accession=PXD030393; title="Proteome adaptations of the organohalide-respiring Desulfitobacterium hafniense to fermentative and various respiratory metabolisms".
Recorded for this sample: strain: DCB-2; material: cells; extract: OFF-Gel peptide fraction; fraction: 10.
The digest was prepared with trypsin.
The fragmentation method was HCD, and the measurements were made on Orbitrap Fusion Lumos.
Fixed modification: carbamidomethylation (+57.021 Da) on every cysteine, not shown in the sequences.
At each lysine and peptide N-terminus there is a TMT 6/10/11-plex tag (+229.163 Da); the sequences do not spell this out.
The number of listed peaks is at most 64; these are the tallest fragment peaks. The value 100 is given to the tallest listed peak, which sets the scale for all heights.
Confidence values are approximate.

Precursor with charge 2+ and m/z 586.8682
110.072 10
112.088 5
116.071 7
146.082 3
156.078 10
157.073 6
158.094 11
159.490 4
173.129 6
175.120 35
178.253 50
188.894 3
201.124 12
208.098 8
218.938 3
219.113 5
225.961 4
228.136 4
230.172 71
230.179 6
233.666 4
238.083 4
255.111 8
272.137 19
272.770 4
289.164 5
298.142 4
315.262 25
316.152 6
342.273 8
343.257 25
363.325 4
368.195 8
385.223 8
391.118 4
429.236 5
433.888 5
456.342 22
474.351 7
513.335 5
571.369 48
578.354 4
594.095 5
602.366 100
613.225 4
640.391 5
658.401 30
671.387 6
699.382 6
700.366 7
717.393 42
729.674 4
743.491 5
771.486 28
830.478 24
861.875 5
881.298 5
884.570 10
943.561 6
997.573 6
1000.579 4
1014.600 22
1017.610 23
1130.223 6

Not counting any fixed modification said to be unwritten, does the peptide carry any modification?
Yes, it has deamidation on N3.

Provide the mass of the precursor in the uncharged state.
First m/z − 1.00728, then × 2: 1171.722 Da.

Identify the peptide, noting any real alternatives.
ILN[+0.9840]SLLNR (confidence 0.99)

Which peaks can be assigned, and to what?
{"y1": 175.120, "y2": 289.164, "y5": 602.366, "y6": 717.393, "y7": 830.478, "b1": 343.257, "b2": 456.342, "b3": 571.369, "b4": 658.401, "b5": 771.486, "b6": 884.570, "y1-NH3": 158.094, "y2-NH3": 272.137, "y3-NH3": 385.223, "y6-H2O": 699.382, "y6-NH3": 700.366, "b4-H2O": 640.391, "a1": 315.262, "a5": 743.491, "prec-NH3++": 578.354, "int(SL-CO)": 173.129, "int(SL)": 201.124, "int(LN)": 228.136, "int(LN[+0.9840]S-H2O)": 298.142, "int(LN[+0.9840]S)": 316.152, "int(LN[+0.9840]SL)": 429.236, "imm R-NH3": 112.088, "cleaved tag": 230.172}

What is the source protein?
Rubredoxin-type Fe(Cys)4 protein (Dhaf_2234, B8FSQ6), residues 165 to 172.

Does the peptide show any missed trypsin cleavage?
None.